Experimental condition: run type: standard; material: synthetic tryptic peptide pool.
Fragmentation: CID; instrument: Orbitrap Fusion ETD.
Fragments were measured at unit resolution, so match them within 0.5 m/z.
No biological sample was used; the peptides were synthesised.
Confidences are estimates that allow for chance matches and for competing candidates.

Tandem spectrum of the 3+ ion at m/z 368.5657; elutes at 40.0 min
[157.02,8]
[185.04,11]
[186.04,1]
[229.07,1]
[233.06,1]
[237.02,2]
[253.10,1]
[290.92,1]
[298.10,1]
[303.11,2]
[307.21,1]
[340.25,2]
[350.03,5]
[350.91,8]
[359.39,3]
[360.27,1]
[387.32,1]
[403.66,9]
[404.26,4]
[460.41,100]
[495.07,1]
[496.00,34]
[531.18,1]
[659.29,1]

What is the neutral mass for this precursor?
Take the m/z, subtract 1.00728, multiply what remains by 3, and you get 1102.675 Da.

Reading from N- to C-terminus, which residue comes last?
That is lysine (K).

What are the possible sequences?
LAIFKDLVGK [0.99]

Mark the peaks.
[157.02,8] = a2
[185.04,11] = b2
[186.04,1] = unassigned
[229.07,1] = unassigned
[233.06,1] = unassigned
[237.02,2] = unassigned
[253.10,1] = unassigned
[290.92,1] = unassigned
[298.10,1] = unassigned
[303.11,2] = y3
[307.21,1] = unassigned
[340.25,2] = unassigned
[350.03,5] = unassigned
[350.91,8] = unassigned
[359.39,3] = unassigned
[360.27,1] = unassigned
[387.32,1] = unassigned
[403.66,9] = y7^2
[404.26,4] = unassigned
[460.41,100] = y8^2
[495.07,1] = unassigned
[496.00,34] = y9^2
[531.18,1] = y5
[659.29,1] = y6